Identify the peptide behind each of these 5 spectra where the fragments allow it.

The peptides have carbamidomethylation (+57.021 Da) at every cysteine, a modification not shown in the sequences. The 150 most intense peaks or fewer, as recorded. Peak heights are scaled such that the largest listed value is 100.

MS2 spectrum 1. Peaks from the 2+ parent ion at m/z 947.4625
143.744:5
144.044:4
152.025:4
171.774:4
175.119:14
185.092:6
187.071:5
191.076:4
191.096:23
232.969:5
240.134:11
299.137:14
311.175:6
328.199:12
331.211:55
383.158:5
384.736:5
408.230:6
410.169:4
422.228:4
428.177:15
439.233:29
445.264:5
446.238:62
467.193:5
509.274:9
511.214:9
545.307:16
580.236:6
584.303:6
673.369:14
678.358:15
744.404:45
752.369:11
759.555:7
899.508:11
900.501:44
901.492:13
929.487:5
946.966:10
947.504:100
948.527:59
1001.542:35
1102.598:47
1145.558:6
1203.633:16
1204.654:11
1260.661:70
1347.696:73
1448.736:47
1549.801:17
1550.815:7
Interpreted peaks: no ion series assigned
Ranked matches: no reliable match

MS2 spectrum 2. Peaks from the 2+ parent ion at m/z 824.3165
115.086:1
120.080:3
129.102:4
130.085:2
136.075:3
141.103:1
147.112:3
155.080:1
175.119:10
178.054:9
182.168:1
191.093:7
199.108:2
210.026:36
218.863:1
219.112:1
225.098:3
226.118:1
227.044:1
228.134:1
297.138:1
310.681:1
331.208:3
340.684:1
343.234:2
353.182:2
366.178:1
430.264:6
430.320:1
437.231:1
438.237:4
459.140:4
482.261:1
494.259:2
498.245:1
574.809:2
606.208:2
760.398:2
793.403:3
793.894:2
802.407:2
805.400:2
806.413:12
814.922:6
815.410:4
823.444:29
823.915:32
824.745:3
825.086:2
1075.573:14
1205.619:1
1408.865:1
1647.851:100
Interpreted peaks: no ion series assigned
Ranked matches: no confident match

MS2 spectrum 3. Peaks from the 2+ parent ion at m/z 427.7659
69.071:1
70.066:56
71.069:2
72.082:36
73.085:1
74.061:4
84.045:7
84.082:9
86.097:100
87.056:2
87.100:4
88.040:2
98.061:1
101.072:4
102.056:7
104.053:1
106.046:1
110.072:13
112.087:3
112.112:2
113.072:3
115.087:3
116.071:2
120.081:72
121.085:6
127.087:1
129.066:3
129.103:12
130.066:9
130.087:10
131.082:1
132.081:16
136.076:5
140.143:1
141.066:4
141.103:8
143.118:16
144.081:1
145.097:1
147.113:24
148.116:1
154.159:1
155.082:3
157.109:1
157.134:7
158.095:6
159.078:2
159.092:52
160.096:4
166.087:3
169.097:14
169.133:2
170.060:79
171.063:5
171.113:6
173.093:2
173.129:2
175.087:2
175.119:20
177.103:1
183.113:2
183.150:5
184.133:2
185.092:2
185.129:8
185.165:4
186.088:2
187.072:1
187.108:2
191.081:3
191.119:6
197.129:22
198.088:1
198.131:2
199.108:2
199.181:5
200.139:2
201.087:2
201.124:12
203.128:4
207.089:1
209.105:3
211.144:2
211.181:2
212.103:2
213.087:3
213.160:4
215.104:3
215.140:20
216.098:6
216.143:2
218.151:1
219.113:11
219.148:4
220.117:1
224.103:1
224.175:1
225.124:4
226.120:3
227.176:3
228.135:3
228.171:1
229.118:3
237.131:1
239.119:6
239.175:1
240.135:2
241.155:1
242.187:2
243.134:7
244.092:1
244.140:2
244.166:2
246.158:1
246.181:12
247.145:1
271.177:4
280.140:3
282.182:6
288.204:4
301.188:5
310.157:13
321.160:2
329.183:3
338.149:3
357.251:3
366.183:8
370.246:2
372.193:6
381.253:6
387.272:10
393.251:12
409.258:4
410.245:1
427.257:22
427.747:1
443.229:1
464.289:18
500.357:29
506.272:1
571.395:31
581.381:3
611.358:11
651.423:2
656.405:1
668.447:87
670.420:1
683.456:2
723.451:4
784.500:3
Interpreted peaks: y(1)+ +R (175.119), y(2)+ +L (288.204), y(3)+ +V (387.272), y(4)+ +I (500.357), y(5)+ +A (571.395), y(6)+ +P (668.447), y(1)-H2O+ (157.109), y(1)-NH3+ (158.095), y(2)-NH3+ (271.177), y(3)-NH3+ (370.246), y(6)-NH3+ (651.423), internal-PA-CO (141.103), internal-AI-CO (157.134), internal-PA (169.097), internal-AI (185.129), internal-IV-CO (185.165), internal-IV (213.160), internal-PAI (282.182), internal-PAIV (381.253), P immonium (70.066), V immonium (72.082), L/I immonium (86.097), R-NH3 immonium (112.087), W immonium (159.092), P immonium isotope (71.069), V immonium isotope (73.085), L/I immonium isotope (87.100), W immonium isotope (160.096)
Ranked matches:
  WPAIVLR (95%)
Share of listed intensity explained: 43%
Organism: Streptomyces rimosus
Order not shown by the fragments: none

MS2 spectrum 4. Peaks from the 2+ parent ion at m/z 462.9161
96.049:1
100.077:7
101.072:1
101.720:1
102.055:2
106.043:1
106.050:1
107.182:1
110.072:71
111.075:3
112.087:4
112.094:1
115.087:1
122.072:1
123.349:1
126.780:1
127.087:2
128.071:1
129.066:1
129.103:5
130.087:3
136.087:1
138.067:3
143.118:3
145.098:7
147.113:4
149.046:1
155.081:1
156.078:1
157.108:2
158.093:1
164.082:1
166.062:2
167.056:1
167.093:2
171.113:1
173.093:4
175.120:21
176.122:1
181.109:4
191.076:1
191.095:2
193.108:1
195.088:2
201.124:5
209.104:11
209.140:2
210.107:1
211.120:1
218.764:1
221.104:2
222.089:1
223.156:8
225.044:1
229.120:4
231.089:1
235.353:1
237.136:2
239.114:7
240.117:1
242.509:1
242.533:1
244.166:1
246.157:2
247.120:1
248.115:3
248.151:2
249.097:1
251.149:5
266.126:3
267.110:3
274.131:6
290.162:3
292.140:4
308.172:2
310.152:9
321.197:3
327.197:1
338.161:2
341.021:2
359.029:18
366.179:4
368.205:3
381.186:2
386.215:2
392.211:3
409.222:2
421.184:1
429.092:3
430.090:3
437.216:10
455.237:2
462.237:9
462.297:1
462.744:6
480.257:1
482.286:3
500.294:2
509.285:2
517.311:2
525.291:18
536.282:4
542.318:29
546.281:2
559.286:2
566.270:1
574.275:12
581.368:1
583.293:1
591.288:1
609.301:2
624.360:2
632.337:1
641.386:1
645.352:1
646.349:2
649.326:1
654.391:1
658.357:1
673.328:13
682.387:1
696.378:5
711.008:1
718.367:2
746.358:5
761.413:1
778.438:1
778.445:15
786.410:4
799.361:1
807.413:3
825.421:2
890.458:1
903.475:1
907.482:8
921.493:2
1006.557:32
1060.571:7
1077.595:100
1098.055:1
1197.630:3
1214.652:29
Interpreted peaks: no ion series assigned
Ranked matches: not identified

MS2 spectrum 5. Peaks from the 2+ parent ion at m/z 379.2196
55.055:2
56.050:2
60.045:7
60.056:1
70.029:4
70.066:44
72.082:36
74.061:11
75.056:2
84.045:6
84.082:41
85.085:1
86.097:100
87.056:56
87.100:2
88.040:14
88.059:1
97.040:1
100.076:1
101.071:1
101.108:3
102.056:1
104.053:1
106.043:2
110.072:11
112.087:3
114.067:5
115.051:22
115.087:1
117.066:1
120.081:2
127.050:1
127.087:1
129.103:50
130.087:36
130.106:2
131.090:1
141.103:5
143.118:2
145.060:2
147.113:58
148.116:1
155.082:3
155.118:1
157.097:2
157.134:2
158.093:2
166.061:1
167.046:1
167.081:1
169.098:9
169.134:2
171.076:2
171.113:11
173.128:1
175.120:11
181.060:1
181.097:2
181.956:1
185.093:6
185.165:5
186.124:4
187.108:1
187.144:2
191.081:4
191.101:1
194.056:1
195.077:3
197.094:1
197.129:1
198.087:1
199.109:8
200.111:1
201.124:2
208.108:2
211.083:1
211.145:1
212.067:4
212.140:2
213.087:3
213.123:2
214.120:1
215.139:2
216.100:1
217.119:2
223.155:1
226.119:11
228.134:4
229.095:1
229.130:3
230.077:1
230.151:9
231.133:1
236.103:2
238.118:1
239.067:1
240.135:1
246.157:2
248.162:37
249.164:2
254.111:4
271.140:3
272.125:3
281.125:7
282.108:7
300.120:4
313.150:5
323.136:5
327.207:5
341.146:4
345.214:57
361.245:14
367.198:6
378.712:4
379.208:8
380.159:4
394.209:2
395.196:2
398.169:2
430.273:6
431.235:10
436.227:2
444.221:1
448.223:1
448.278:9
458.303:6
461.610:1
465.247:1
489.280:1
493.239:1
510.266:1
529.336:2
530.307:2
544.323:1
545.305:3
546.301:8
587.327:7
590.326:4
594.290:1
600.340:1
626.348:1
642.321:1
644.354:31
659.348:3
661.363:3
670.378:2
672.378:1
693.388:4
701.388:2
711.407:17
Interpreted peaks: y(1)+ +R (175.120), y(2)+ +A (246.157), y(4)+ +GQ (431.235), y(5)+ +V (530.307), y(6)+ +G (587.327), y(7)+ +G (644.354), b(2)+ +LG (171.113), b(3)+ +G (228.134), b(4)+ +V (327.207), y(1)-NH3+ (158.093), y(2)-NH3+ (229.130), a(2)+ (143.118), internal-GGV (214.120), internal-GGVG (271.140), V immonium (72.082), Q-NH3 immonium (84.045), L/I immonium (86.097), Q immonium (101.071), R-NH3 immonium (112.087), L/I immonium isotope (87.100)
Ranked matches:
  LGGVGQAR (80%)

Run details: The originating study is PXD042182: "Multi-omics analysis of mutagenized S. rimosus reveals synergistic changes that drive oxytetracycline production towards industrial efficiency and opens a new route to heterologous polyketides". Source species: Streptomyces rimosus subsp. rimosus. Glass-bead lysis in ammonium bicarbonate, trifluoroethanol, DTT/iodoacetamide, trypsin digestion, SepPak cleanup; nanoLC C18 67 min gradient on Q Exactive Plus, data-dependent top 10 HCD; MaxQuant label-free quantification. Digestion enzyme: trypsin. The software merged each recognised isotope cluster into one peak at charge 1.